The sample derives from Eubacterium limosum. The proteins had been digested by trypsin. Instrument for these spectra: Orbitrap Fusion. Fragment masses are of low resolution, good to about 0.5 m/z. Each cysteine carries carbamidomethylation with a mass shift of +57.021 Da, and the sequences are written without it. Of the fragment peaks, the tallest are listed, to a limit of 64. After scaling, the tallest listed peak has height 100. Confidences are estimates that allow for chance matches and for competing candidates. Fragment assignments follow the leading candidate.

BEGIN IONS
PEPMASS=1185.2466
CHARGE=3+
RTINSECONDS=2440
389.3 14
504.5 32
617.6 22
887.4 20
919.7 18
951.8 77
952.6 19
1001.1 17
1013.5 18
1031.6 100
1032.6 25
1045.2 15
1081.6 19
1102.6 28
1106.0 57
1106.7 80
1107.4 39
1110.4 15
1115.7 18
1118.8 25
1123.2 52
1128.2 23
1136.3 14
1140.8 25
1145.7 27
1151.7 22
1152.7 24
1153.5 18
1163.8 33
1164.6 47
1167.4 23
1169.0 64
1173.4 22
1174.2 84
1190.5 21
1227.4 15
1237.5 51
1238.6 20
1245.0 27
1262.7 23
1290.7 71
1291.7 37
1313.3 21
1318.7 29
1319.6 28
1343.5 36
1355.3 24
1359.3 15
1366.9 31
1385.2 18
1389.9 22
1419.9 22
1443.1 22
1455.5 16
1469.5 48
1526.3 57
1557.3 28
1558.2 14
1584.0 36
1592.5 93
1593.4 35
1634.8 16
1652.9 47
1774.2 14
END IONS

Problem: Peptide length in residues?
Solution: Number of residues: 33.

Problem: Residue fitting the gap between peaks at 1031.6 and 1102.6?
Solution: The distance between the peaks is 71.0, which fits the residue mass of alanine (A), 71.0.

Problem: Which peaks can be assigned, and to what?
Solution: 389.3 [y(3)] | 504.5 [y(4)] | 617.6 [y(5)] | 887.4 [y(17)++] | 951.8 [y(18)++] | 1001.1 [y(19)++] | 1031.6 [y(9)] | 1032.6 [y(9) iso1] | 1081.6 [b(10)] | 1102.6 [y(10)] | 1106.0 [y(21)++] | 1118.8 [y(31)+++] | 1163.8 [y(22)++] | 1174.2 [b(22)-H2O++] | 1237.5 [y(23)++] | 1290.7 [y(12)] | 1291.7 [y(12) iso1] | 1318.7 [y(24)++] | 1343.5 [b(12)] | 1355.3 [b(26)++] | 1389.9 [y(13)] | 1419.9 [b(27)++] | 1469.5 [b(28)++] | 1592.5 [y(29)++] | 1634.8 [b(15)-H2O] | 1652.9 [b(15)]

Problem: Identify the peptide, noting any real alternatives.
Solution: {"AEGIADDDMYFDPLVKPISSVTSAGEEVLDTIR": 0.99}

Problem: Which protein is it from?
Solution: Methyltransferase-II (A0A191T864), residues 151 to 183 (other genes whose proteins hold it: 2).